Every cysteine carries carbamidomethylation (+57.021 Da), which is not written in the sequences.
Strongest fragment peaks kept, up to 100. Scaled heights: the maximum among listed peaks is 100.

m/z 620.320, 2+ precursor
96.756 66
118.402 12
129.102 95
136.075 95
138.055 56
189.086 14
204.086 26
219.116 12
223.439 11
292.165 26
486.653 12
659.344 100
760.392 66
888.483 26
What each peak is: 659.34 (y6); 760.39 (y7); 888.48 (y8); 189.09 (b2); 292.17 (internal YK); 136.08 (imm Y)
Putative peptide: STYKTPQGTTR
Posterior probability: 90%
Could also be: none
Mods: none
Chemical formula: C52H86N16O19
Calculated mass: 1238.6255 Da
Intensity explained: 53%
Backbone bonds with an ion: 4 of 10
Protein match: Aminopeptidase (TRIADDRAFT_36517, B3S7T8)
Residues whose order the peaks leave open: S1-T2, P6-R11

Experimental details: The specimen is from Trichoplax sp. H2. The sample: material: whole animals. Protease for the digest: trypsin. Fragment spectra were generated by HCD and measured on Q Exactive.